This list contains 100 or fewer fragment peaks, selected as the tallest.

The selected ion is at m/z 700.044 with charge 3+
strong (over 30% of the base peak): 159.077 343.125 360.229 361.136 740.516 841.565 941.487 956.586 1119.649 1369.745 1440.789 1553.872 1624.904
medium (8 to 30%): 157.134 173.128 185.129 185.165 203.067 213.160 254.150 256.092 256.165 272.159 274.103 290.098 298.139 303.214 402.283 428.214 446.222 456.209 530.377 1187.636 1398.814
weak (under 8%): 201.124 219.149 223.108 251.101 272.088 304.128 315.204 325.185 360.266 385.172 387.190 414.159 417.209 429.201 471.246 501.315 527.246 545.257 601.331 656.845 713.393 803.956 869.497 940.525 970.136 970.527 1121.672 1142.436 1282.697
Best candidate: ASDSIALASYYDTPIKVRK
Confidence in the match: very strong, 99%
Monoisotopic mass: 2097.1106 Da
Backbone bonds with an ion: 14 of 18
Organism: Nitrososphaera viennensis
Order not shown by the fragments: A1-S2, S9-Y10, P14-I15, R18-K19
Matched peaks: 157.134 is IA-CO internal | 159.077 is b(2) | 173.128 is SI-CO internal | 185.129 is IA internal | 201.124 is SI internal | 203.067 is SD internal | 223.108 is SY-CO internal | 251.101 is SY internal | 254.150 is SIA-H2O internal | 256.092 is b(3)-H2O | 256.165 is ALA internal | 272.088 is SDS-H2O internal | 272.159 is SIA internal | 274.103 is b(3) | 290.098 is SDS internal | 303.214 is y(2) | 343.125 is b(4)-H2O | 361.136 is b(4) | 387.190 is DSIA internal | 402.283 is y(3) | 456.209 is b(5)-H2O | 527.246 is b(6)-H2O | 530.377 is y(4) | 545.257 is b(6) | 740.516 is y(6) | 803.956 is y(14)-H2O++ | 841.565 is y(7) | 869.497 is y(15)++ | 956.586 is y(8) | 970.527 is y(17)++ | 1119.649 is y(9) | 1369.745 is y(11) | 1440.789 is y(12) | 1553.872 is y(13) | 1624.904 is y(14)

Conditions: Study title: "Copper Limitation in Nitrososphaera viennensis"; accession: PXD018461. Sample origin: Nitrososphaera viennensis EN76. Experimental condition: strain: EN76; material: cells; treatment: copper limitation (TETA chelator); time: 13 days; extract: TRIzol protein extract. enzyme=trypsin. Spectra from Q Exactive Plus. Fragment m/z values are singly charged equivalents where a charge could be assigned, and as recorded otherwise.